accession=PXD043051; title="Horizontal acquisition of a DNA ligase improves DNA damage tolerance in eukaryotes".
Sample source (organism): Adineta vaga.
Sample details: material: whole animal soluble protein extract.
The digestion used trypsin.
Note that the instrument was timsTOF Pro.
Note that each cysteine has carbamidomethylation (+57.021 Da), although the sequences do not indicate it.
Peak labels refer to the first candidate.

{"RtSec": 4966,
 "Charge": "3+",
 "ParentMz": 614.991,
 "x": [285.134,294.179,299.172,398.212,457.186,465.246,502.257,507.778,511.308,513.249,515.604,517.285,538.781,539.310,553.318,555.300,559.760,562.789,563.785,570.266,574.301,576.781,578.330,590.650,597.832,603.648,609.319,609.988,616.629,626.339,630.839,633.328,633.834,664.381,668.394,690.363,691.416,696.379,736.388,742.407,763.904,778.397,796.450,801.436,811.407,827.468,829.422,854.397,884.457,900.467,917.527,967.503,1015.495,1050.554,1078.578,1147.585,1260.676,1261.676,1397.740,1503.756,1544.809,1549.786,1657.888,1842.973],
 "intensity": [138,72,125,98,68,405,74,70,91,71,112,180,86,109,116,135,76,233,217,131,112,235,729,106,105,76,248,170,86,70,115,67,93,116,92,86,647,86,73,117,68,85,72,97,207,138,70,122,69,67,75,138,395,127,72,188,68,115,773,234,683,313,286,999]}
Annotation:
  294.179 y2 +FK
  465.246 y4 +GN
  578.330 y5 +L
  691.416 y6 +I
  1147.585 y10
  574.301 y10^2
  1260.676 y11 +I
  630.839 y11^2
  1397.740 y12 +H
  1544.809 y13 +F
  515.604 y13^3
  1657.888 y14 +L
  299.172 b3 +GQL
  696.379 b6 +FHI
  811.407 b7 +D
  1015.495 b9 +FG
  576.781 b10^2 +H
  633.328 b11^2 +I
  1549.786 b14 +LGN
  690.363 y12-H2O^2
  763.904 y13-H2O^2
  884.457 y15-H2O^2
  609.319 parent-NH3^3
  1842.973 parent
  285.134 int(FH)
  457.186 int(DFGH)
  513.249 int(FHID)
  633.834 b11^2 isotope
Candidate: GQLFHIDFGHILGNFK (prob. 99%)
Modified residues: none
Molecular formula: C88H127N23O21
Calculated monoisotopic mass: 1841.9577 Da
Bond coverage: 11 of 15
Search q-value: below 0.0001
Observed mass: 1841.951 Da
Residues whose order the peaks leave open: G1-Q2, F8-G9, G13-N14, F15-K16